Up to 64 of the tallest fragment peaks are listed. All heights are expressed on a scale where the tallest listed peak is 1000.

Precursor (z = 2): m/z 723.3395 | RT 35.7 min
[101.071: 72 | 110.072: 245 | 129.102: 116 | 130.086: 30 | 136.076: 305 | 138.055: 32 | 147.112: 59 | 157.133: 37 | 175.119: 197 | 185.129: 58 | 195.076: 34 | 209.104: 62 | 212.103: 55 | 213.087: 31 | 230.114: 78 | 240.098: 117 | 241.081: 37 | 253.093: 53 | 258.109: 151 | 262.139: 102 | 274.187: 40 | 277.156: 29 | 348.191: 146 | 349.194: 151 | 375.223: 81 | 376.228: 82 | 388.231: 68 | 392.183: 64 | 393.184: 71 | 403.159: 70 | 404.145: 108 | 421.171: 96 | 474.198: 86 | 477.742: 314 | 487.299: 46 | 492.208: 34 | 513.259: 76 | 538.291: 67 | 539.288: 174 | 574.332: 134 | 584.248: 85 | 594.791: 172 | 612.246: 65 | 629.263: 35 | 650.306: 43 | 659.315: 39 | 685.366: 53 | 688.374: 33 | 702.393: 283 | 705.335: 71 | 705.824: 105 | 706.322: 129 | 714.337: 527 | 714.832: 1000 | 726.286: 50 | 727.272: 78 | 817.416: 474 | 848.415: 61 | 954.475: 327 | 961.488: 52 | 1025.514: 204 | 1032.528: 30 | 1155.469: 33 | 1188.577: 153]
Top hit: QEYAHNQSVDVR
Match probability: 99%
Could also be: none
PTMs: none
Chemical formula: C60H92N20O22
Monoisotopic mass: 1444.6695 Da
Intensity explained: 67%
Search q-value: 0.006
Peptide ends: one end was not made by the enzyme
Assigned peaks:
[101.071: 72 <a1> | 110.072: 245 <imm. H> | 129.102: 116 <n/a> | 130.086: 30 <n/a> | 136.076: 305 <imm. Y> | 138.055: 32 <n/a> | 147.112: 59 <n/a> | 157.133: 37 <n/a> | 175.119: 197 <y1> | 185.129: 58 <n/a> | 195.076: 34 <n/a> | 209.104: 62 <int(AH)> | 212.103: 55 <n/a> | 213.087: 31 <n/a> | 230.114: 78 <a2> | 240.098: 117 <b2-H2O> | 241.081: 37 <b2-NH3> | 253.093: 53 <n/a> | 258.109: 151 <b2> | 262.139: 102 <n/a> | 274.187: 40 <y2> | 277.156: 29 <n/a> | 348.191: 146 <n/a> | 349.194: 151 <n/a> | 375.223: 81 <n/a> | 376.228: 82 <n/a> | 388.231: 68 <n/a> | 392.183: 64 <n/a> | 393.184: 71 <n/a> | 403.159: 70 <b3-H2O> | 404.145: 108 <b3-NH3> | 421.171: 96 <b3> | 474.198: 86 <b4-H2O> | 477.742: 314 <y8++> | 487.299: 46 <n/a> | 492.208: 34 <b4> | 513.259: 76 <y9++> | 538.291: 67 <n/a> | 539.288: 174 <n/a> | 574.332: 134 <n/a> | 584.248: 85 <n/a> | 594.791: 172 <y10++> | 612.246: 65 <b5-NH3> | 629.263: 35 <b5> | 650.306: 43 <y11-H2O++> | 659.315: 39 <y11++> | 685.366: 53 <y6-H2O> | 688.374: 33 <n/a> | 702.393: 283 <n/a> | 705.335: 71 <n/a> | 705.824: 105 <n/a> | 706.322: 129 <n/a> | 714.337: 527 <parent-H2O++> | 714.832: 1000 <parent-NH3++> | 726.286: 50 <b6-NH3> | 727.272: 78 <n/a> | 817.416: 474 <y7> | 848.415: 61 <n/a> | 954.475: 327 <y8> | 961.488: 52 <n/a> | 1025.514: 204 <y9> | 1032.528: 30 <n/a> | 1155.469: 33 <b10-NH3> | 1188.577: 153 <y10>]

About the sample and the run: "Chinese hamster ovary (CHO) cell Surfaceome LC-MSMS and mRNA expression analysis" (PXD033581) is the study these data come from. Sample: Cricetulus griseus. Sample conditions: strain: CHO cells; material: cells; extract: cell surface capture N-glycopeptides (biotin hydrazide, streptavidin, PNGaseF release). Proteolysis was carried out with trypsin. The instrument used was Q Exactive HF-X.